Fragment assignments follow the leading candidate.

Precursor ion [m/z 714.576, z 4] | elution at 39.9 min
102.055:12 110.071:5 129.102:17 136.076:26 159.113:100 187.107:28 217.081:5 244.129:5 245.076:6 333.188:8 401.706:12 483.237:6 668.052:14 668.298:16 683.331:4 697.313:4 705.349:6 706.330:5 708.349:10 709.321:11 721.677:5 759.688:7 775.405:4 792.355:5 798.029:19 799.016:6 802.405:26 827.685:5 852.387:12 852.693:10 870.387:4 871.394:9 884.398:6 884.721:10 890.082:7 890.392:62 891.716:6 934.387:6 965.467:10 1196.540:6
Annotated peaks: 102.055 immonium E | 110.071 immonium H | 136.076 immonium Y | 159.113 a2 | 187.107 b2 | 217.081 internal DT | 244.129 b3 | 333.188 y3 | 401.706 y7++ | 483.237 y8++ | 668.052 y24++++ | 668.298 y24++++ isotope | 705.349 y6 | 759.688 y20+++ | 798.029 y21+++ | 802.405 y7 | 871.394 y23+++ | 890.392 y24+++ | 965.467 y8 | 1196.540 y21++
Candidate peptides: {"SVGGYN[Deamidated]DDTNKQHDTTGVYPEKDTGR": 0.25, "SVGGYNDDTNKQHDTTGVYPEKDTGR as its M+1 isotope": 0.25, "SVGGYNDDTN[Deamidated]KQHDTTGVYPEKDTGR": 0.25, "SVGGYNDDTNKQ[Deamidated]HDTTGVYPEKDTGR": 0.05}
Measured neutral mass: 2854.275 Da

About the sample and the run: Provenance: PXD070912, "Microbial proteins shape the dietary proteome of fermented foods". The sample: material: tempeh; extract: SDS lysate, S-Trap tryptic peptides. Peptides were generated by digestion with trypsin. Peptides were fragmented with HCD and the spectra were recorded on Orbitrap Exploris 480.